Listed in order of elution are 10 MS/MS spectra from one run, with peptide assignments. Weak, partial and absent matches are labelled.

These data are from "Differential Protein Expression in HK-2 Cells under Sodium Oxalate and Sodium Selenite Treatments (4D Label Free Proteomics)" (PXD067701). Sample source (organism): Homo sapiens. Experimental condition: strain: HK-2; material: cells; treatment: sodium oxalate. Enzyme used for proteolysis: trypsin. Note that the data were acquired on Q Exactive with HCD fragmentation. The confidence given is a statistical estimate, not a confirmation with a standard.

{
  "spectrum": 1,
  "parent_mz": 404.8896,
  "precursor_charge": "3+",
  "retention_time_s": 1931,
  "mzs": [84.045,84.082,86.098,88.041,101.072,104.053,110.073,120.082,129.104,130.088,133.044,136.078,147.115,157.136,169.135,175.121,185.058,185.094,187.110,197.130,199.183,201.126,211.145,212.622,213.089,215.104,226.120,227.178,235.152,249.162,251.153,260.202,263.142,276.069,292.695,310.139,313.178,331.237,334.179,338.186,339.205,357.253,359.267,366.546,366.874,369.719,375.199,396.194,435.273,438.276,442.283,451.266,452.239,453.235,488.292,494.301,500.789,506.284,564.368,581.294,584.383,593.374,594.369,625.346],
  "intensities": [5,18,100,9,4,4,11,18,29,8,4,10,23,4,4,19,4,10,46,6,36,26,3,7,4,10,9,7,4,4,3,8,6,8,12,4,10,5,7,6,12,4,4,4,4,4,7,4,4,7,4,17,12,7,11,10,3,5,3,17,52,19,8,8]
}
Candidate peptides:
1. DPVYIHLAER, probability 70%
2. none of these, probability 30%
Ions assigned: 175.121 is y1 +R, 375.199 is y3 +AE, 488.292 is y4 +L, 625.346 is y5 +H, 313.178 is y5(2+), 369.719 is y6(2+) +I, 500.789 is y8(2+) +VY, 366.546 is y9(3+) +P, 213.089 is b2 +DP, 88.041 is a1, 185.094 is a2, 435.273 is IHLA internal, 84.045 is Imm-E-H2O, 86.098 is Imm-L/I, 110.073 is Imm-H, 136.078 is Imm-Y

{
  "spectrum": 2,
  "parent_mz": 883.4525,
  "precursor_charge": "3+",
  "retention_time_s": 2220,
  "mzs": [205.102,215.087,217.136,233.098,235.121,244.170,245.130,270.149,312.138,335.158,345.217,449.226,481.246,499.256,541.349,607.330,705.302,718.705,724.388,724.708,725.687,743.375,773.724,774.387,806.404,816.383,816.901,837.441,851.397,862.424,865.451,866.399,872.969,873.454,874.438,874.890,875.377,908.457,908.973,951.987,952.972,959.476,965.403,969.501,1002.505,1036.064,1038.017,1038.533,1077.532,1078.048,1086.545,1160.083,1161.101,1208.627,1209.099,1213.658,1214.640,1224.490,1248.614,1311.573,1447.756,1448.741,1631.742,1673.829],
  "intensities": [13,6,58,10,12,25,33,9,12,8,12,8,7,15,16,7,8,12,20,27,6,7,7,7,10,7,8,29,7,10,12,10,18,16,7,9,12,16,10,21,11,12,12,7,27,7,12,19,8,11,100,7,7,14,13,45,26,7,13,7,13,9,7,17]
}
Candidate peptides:
1. MTPFPATSAAPEPHPSTSTAQPVTPK, probability 90%
PTMs: none; Precursor error: +15.3 ppm; Cleavages seen: 13 of 25; Residues whose order the peaks leave open: M1-T2, P11-E12, P13-H14, P15-V23, P25-K26
Ions assigned: 244.170 is y2 +PK, 345.217 is y3 +T, 1213.658 is y12, 607.330 is y12(2+), 1447.756 is y14 +PH, 724.388 is y14(2+), 1673.829 is y16 +PE, 837.441 is y16(2+), 872.969 is y17(2+) +A, 908.457 is y18(2+) +A, 951.987 is y19(2+) +S, 1002.505 is y20(2+) +T, 1038.017 is y21(2+) +A, 1086.545 is y22(2+) +P, 1160.083 is y23(2+) +F, 1208.627 is y24(2+) +P, 233.098 is b2 +MT, 1077.532 is y22-H2O(2+), 1078.048 is y22-NH3(2+), 215.087 is b2-H2O, 312.138 is b3-H2O, 205.102 is a2, 217.136 is PF-CO internal, 235.121 is PH internal, 245.130 is PF internal, 270.149 is PAT internal, 499.256 is PATSAA internal

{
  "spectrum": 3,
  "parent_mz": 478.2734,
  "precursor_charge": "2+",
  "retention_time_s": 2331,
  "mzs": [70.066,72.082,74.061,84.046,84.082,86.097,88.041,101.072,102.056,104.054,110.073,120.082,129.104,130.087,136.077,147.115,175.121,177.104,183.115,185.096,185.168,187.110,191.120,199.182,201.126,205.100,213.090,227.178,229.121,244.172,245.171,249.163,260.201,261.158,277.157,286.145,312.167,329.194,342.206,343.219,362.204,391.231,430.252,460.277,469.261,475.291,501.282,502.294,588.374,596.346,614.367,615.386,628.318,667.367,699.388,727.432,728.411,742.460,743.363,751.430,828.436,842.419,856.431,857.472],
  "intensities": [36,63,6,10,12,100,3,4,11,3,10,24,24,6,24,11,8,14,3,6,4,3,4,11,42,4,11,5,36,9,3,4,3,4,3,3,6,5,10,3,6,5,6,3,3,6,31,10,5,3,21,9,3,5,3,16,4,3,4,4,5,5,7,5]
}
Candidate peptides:
1. GFYIITNK, probability 90%
PTMs: none; Precursor error: +15.5 ppm; Cleavages seen: 6 of 7; Residues whose order the peaks leave open: G1-F2
Ions assigned: 147.115 is y1 +K, 261.158 is y2 +N, 362.204 is y3 +T, 475.291 is y4 +I, 588.374 is y5 +I, 751.430 is y6 +Y, 205.100 is b2 +GF, 129.104 is y1-H2O, 130.087 is y1-NH3, 177.104 is a2, 469.261 is precursor-H2O(2+), 74.061 is Imm-T, 84.082 is Imm-K-NH3, 86.097 is Imm-L/I, 120.082 is Imm-F, 136.077 is Imm-Y

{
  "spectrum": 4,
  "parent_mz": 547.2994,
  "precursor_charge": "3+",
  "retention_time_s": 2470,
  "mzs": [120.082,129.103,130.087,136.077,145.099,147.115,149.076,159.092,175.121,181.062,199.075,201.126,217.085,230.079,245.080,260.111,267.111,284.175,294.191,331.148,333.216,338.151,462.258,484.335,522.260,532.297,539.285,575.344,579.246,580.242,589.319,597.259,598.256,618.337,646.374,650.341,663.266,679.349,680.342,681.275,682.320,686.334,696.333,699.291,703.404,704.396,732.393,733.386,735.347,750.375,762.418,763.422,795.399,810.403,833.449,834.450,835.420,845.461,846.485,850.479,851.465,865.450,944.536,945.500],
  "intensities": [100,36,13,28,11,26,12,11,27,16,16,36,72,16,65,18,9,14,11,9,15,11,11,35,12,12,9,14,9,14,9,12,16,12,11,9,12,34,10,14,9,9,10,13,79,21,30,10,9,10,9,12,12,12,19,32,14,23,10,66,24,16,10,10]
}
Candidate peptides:
1. QPDQQVVINC(cam)AIVR, probability 85%
2. none of these, probability 15%
PTMs: carbamidomethylation on C10; Precursor error: +15.3 ppm; Cleavages seen: 6 of 13; Residues whose order the peaks leave open: Q1-Q5, C10-V13
Ions assigned: 175.121 is y1 +R, 618.337 is y5, 732.393 is y6 +N, 845.461 is y7 +I, 944.536 is y8 +V, 597.259 is b5, 696.333 is b6 +V, 795.399 is b7 +V, 579.246 is b5-H2O, 580.242 is b5-NH3

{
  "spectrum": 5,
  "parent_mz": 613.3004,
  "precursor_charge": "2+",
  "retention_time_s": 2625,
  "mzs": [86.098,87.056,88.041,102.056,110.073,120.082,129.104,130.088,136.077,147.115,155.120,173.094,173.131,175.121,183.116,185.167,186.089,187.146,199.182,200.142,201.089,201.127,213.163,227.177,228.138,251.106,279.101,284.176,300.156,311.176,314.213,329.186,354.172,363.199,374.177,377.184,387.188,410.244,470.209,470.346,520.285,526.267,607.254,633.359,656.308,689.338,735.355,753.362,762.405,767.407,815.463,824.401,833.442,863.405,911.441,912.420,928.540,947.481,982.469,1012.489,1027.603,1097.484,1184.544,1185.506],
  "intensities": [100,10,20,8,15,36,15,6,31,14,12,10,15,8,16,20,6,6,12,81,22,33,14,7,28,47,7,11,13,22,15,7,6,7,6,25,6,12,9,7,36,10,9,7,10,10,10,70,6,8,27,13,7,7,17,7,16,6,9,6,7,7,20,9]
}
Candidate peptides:
1. DYNAEIPFEK, probability 90%
PTMs: none; Precursor error: +16.3 ppm; Cleavages seen: 6 of 9; Residues whose order the peaks leave open: D1-Y2, P7-E9
Ions assigned: 147.115 is y1 +K, 520.285 is y4 +PFE, 633.359 is y5 +I, 762.405 is y6 +E, 833.442 is y7 +A, 947.481 is y8 +N, 279.101 is b2 +DY, 129.104 is y1-H2O, 130.088 is y1-NH3, 88.041 is a1, 251.106 is a2, 86.098 is Imm-L/I, 87.056 is Imm-N, 102.056 is Imm-E, 120.082 is Imm-F, 136.077 is Imm-Y

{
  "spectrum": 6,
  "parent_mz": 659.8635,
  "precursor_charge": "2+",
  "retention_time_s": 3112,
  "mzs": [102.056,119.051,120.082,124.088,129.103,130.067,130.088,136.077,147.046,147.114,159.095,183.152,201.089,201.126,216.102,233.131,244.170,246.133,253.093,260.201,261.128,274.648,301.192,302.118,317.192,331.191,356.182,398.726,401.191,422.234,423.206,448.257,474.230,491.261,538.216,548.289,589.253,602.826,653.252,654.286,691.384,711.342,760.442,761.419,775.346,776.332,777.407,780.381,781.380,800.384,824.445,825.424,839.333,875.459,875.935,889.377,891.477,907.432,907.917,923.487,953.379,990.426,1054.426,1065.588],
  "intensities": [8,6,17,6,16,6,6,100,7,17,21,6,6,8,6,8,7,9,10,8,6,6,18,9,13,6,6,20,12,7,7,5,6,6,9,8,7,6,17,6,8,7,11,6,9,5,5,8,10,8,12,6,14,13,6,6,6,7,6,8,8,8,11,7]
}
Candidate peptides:
1. EAINSLGGSVFPK, probability 80%
2. none of these, probability 20%
Ions assigned: 147.114 is y1 +K, 244.170 is y2 +P, 691.384 is y7, 201.089 is b2 +EA, 129.103 is y1-H2O, 130.088 is y1-NH3, 102.056 is a1, 120.082 is Imm-F

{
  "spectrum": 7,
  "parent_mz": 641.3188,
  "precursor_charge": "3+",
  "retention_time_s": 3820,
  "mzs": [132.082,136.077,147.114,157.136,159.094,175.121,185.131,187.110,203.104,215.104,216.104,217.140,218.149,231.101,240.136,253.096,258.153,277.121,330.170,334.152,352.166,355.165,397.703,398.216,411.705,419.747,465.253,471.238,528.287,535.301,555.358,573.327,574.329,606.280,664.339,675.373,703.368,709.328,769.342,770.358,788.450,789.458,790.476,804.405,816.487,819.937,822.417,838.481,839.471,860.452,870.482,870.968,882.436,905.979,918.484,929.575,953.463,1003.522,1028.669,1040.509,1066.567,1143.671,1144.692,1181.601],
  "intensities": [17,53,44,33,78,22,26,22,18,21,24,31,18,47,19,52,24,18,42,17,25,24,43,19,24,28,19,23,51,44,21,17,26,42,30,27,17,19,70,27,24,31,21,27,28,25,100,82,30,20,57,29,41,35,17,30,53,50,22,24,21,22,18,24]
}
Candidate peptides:
1. SPLC(cam)HNLFALYDENTK, probability 90%
PTMs: carbamidomethylation on C4; Precursor error: +15.9 ppm; Cleavages seen: 8 of 15; Residues whose order the peaks leave open: S1-H5, D12-T15
Ions assigned: 147.114 is y1 +K, 606.280 is y5, 769.342 is y6 +Y, 882.436 is y7 +L, 953.463 is y8 +A, 664.339 is y11(2+) +NLF, 709.328 is b6, 355.165 is b6(2+), 411.705 is b7(2+) +L, 1040.509 is b9 +FA, 804.405 is b7-H2O, 136.077 is Imm-Y

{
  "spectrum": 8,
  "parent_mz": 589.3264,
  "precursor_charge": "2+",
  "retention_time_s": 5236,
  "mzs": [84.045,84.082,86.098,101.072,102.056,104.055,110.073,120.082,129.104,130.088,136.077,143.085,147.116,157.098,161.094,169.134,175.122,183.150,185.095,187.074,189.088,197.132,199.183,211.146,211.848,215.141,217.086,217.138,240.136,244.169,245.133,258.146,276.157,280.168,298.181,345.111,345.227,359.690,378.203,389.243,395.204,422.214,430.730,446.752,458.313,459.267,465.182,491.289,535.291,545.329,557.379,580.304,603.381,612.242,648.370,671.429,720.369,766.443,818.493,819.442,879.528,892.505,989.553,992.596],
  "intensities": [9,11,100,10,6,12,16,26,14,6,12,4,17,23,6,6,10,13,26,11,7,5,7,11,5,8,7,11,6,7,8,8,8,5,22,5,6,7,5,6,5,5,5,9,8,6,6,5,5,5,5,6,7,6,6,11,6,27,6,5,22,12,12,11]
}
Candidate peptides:
1. STGNFNVLAVR, probability 90%
PTMs: none; Precursor error: +11.1 ppm; Cleavages seen: 7 of 10; Residues whose order the peaks leave open: S1-T2, G3-N4, A9-V10
Ions assigned: 175.122 is y1 +R, 345.227 is y3 +AV, 458.313 is y4 +L, 557.379 is y5 +V, 671.429 is y6 +N, 818.493 is y7 +F, 989.553 is y9 +GN, 189.088 is b2 +ST, 161.094 is a2, 86.098 is Imm-L/I, 120.082 is Imm-F

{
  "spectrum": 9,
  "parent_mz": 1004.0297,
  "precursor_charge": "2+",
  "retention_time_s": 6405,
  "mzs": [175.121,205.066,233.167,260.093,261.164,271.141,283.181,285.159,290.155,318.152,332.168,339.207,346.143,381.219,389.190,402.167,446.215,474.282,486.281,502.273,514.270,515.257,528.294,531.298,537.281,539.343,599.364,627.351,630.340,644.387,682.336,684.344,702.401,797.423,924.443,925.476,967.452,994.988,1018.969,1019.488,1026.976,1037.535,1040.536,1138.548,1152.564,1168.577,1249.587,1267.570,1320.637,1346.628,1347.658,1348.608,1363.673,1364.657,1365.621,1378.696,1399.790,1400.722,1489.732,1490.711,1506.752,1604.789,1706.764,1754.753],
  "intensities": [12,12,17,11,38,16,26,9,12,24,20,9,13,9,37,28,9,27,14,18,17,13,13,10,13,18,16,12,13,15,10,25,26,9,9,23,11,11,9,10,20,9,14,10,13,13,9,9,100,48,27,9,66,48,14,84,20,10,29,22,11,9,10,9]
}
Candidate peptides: not identified

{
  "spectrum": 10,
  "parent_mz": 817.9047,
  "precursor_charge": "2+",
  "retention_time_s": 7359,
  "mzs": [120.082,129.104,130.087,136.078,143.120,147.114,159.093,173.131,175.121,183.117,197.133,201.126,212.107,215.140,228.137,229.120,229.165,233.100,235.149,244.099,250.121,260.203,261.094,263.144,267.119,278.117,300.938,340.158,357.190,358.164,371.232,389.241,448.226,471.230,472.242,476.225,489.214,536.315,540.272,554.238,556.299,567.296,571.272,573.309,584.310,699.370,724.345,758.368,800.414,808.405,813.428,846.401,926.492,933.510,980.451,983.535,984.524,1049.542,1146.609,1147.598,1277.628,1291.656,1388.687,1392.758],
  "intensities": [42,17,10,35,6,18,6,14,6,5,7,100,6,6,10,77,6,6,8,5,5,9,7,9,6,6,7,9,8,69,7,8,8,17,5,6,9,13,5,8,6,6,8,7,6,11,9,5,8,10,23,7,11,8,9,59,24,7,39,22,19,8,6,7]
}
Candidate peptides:
1. DLEMYGINYFEIK, probability 99%
PTMs: none; Precursor error: +15.3 ppm; Cleavages seen: 11 of 12; Residues whose order the peaks leave open: D1-L2
Ions assigned: 147.114 is y1 +K, 260.203 is y2 +I, 389.241 is y3 +E, 536.315 is y4 +F, 699.370 is y5 +Y, 813.428 is y6 +N, 926.492 is y7 +I, 983.535 is y8 +G, 1146.609 is y9 +Y, 1277.628 is y10 +M, 229.120 is b2 +DL, 358.164 is b3 +E, 489.214 is b4 +M, 129.104 is y1-H2O, 130.087 is y1-NH3, 371.232 is y3-H2O, 1388.687 is y11-H2O, 340.158 is b3-H2O, 201.126 is a2, 228.137 is IN internal, 250.121 is NY-CO internal, 261.094 is EM internal, 278.117 is NY internal, 448.226 is YGIN internal, 120.082 is Imm-F, 136.078 is Imm-Y